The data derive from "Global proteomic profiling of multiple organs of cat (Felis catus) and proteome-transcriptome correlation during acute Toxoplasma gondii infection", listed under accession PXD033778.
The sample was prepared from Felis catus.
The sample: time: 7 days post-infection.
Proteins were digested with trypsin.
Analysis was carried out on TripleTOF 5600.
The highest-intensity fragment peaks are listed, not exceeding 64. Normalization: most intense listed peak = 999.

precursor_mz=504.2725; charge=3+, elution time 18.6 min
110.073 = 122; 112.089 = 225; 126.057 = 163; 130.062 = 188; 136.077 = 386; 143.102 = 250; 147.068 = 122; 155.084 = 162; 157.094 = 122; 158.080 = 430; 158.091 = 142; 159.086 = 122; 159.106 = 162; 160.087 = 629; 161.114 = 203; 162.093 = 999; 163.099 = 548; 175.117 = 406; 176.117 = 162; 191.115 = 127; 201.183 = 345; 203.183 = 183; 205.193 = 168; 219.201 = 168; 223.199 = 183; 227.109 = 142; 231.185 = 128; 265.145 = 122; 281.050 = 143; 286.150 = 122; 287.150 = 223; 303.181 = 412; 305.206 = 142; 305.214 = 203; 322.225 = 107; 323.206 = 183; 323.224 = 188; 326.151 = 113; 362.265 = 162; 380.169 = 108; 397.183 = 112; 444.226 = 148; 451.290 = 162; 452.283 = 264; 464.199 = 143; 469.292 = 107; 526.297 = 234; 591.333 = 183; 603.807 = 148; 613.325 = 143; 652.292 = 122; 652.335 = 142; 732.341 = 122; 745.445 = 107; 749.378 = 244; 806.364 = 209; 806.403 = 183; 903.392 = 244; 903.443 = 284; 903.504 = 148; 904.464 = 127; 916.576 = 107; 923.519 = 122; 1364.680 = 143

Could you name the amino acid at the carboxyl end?
Arginine [R].

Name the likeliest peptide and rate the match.
(itraq8)-FRPGPGYEQR [0.98]

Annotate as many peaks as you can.
112.089: R-NH3 immonium
136.077: Y immonium
158.091: y1-NH3
175.117: y1
286.150: y2-NH3
303.181: y2
305.214: intact tag
452.283: b1
732.341: y6-NH3
745.445: b4-NH3
806.364: y7
903.443: y8

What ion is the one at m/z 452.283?
m/z 452.283 = b1; the first residue (F), charge 1+.

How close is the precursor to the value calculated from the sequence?
The error is -2.5 ppm relative to the theoretical m/z of 504.2738.

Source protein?
Prostaglandin F2 receptor inhibitor (PTGFRN, A0ABI7YV19), residues 441 to 450.

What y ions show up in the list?
y1, y2, y7 and y8.